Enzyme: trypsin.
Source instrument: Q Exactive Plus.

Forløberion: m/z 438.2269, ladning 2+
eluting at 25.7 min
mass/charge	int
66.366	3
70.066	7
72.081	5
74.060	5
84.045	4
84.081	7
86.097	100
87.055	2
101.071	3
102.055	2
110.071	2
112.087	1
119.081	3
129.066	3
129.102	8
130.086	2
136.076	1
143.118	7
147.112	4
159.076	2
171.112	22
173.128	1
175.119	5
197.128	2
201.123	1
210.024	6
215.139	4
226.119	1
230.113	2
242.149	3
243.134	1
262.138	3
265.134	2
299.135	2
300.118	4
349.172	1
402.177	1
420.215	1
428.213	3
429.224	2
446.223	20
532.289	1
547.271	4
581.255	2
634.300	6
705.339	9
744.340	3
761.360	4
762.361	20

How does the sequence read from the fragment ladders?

The neutral mass is 874.439 Da for the 2+ precursor at m/z 438.2269.

y-ion ladder, read starting at the C-terminus, from H2O plus a proton (19.018):
y1 147.112: +128.094 = K
y2 262.138: +115.026 = D
y3 349.172: +87.034 = S
y4 446.223: +97.051 = P
y5 547.271: +101.048 = T
y6 634.300: +87.029 = S
y7 705.339: +71.039 = A
y8 762.361: +57.022 = G
Subtract the last y ion from the whole peptide (MH+): 113.09 = L/I

b series from the N-terminal end, starting value H+ (1.007):
b2 171.112: +170.105 = a gap consistent with A + V, or G + L/I
b3 242.149: +71.037 = A

Answer: the peptide is LGASTPSDK, with calculated mass 874.440 Da. These steps cannot tell L from I.

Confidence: 0.99
Annotation: 147.112 (y1), 262.138 (y2), 349.172 (y3), 446.223 (y4), 547.271 (y5), 634.300 (y6), 705.339 (y7), 762.361 (y8), 171.112 (b2), 242.149 (b3), 129.102 (y1-H2O), 130.086 (y1-NH3), 428.213 (y4-H2O), 265.134 (y5-H2O^2), 143.118 (a2), 429.224 (p-H2O^2), 101.071 (internal GA-CO), 129.066 (internal GA), 159.076 (internal AS), 300.118 (internal PSD), 70.066 (immonium P), 74.060 (immonium T), 84.081 (immonium K-NH3), 86.097 (immonium L/I)